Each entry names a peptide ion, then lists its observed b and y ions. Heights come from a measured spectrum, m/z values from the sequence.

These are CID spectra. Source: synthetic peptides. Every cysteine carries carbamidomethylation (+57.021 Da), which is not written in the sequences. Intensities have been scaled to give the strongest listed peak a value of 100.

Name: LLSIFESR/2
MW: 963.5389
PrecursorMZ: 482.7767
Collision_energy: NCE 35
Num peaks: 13
227.175 32 b2
262.151 6 y2
314.207 8 b3
369.693 3 y6 2+
391.194 9 y3
426.235 4 y7 2+
427.292 5 b4
538.262 40 y4
574.360 2 b5
651.346 12 y5
703.403 4 b6
738.378 100 y6
851.462 3 y7

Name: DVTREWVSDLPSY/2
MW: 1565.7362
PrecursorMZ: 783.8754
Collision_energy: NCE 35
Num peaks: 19
269.113 3 y2
366.166 50 y3
472.251 2 b4
479.250 9 y4
544.754 2 b9 2+
594.277 2 y5
601.294 11 b5
626.304 3 y10 2+
649.822 9 b11 2+
676.828 4 y11 2+
681.309 30 y6
693.338 9 b12 2+
726.362 8 y12 2+
886.442 42 b7
966.457 3 y8
973.474 7 b8
1088.501 13 b9
1095.499 1 y9
1201.585 100 b10

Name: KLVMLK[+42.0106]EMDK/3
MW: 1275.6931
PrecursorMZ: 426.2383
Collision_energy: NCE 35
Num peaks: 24
147.113 5 y1
236.651 1 b4 2+
242.186 3 b2
261.615 5 y4 2+
262.140 12 y2
293.193 4 b5 2+
341.255 19 b3
346.668 24 y5 2+
378.246 100 b6 2+
393.180 21 y3
403.210 20 y6 2+
442.767 11 b7 2+
468.730 17 y7 2+
472.295 38 b4
508.288 8 b8 2+
518.264 6 y8 2+
522.223 85 y4
565.801 13 b9 2+
574.806 1 y9 2+
585.379 16 b5
692.328 27 y5
755.485 6 b6
805.412 3 y6
884.527 3 b7

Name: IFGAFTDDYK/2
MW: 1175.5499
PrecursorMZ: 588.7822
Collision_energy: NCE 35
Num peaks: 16
261.160 22 b2
310.176 10 y2
318.181 8 b3
389.218 10 b4
425.203 2 y3
532.240 16 y9 2+
536.287 8 b5
540.230 5 y4
641.278 15 y5
752.361 2 b7
788.346 37 y6
859.383 8 y7
867.388 12 b8
916.405 100 y8
1030.452 2 b9
1063.473 8 y9

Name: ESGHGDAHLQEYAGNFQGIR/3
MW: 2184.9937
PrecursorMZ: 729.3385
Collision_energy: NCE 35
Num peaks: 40
288.203 1 y2
345.224 12 y3
396.212 4 y7 2+
411.162 5 b4
431.730 3 y8 2+
452.699 9 b9 2+
468.184 5 b5
473.283 15 y4
513.262 5 y9 2+
516.728 16 b10 2+
577.783 3 y10 2+
581.250 16 b11 2+
583.211 20 b6
620.352 17 y5
641.812 7 y11 2+
654.248 47 b7
662.781 25 b12 2+
698.354 65 y12 2+
734.394 9 y6
766.884 4 y13 2+
783.832 5 b15 2+
791.307 100 b8
802.402 69 y14 2+
857.366 9 b16 2+
859.916 8 y15 2+
862.453 53 y8
888.427 39 y16 2+
904.391 11 b9
921.396 8 b17 2+
949.906 3 b18 2+
956.956 5 y17 2+
985.467 9 y18 2+
1006.448 12 b19 2+
1025.516 37 y9
1028.983 4 y19 2+
1032.449 3 b10
1154.559 28 y10
1161.492 3 b11
1282.617 8 y11
1395.702 3 y12

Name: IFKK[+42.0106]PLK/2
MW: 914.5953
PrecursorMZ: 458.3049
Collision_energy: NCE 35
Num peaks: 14
147.113 6 y1
260.197 3 y2
261.160 18 b2
328.229 29 y5 2+
357.250 20 y3
385.252 2 b6 2+
389.255 4 b3
401.763 64 y6 2+
527.355 32 y4
559.360 16 b4
655.450 100 y5
656.413 29 b5
769.497 20 b6
802.519 18 y6

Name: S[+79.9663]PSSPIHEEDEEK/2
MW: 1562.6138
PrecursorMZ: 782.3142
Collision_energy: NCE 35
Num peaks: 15
276.155 4 y2
405.198 5 y3
458.184 2 b8 2+
520.225 4 y4
563.257 4 y9 2+
606.773 13 y10 2+
649.268 4 y5
650.289 100 y11 2+
698.815 62 y12 2+
915.369 9 y7
1125.506 9 y9
1159.430 2 b10
1212.538 7 y10
1288.473 1 b11
1417.516 1 b12